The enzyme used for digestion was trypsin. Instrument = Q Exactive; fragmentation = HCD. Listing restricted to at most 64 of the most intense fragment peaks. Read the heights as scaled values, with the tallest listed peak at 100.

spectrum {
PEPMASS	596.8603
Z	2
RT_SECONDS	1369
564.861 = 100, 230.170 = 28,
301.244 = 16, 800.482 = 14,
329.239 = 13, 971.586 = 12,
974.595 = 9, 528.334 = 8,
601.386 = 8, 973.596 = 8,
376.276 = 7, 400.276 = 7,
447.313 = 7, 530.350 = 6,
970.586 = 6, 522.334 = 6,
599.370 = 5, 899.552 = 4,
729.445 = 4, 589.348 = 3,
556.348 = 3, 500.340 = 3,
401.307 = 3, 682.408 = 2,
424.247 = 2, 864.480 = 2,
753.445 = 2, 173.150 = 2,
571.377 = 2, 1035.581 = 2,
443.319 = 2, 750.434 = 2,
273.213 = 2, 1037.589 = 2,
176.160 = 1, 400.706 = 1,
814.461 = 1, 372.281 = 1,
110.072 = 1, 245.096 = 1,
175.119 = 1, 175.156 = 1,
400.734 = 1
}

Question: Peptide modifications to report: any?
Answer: Yes. Modification list: a TMT 6/10/11-plex tag on the N-terminus, oxidation on M5 and a TMT 6/10/11-plex tag on K7.

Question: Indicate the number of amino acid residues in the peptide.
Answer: Peptide length = 7 residues.

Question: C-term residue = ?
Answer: K, that is, lysine.

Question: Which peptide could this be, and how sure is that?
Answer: [+229.1629]-VAQAM[+15.9949]AK[+229.1629]
Certainty: 99%

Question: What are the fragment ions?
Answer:
* 376.276 = y1
* 447.313 = y2
* 864.480 = y6
* 329.239 = b1
* 400.276 = b2
* 528.334 = b3
* 599.370 = b4
* 530.350 = y3-CH4SO
* 601.386 = y4-CH4SO
* 729.445 = y5-CH4SO
* 800.482 = y6-CH4SO
* 682.408 = b5-CH4SO
* 753.445 = b6-CH4SO
* 301.244 = a1
* 372.281 = a2
* 500.340 = a3
* 571.377 = a4
* 564.861 = prec-CH4SO++
* 230.170 = tag ion

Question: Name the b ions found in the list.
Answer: b1, b2, b3 and b4.

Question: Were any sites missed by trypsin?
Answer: None were missed.

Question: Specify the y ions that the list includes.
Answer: y1, y2 and y6.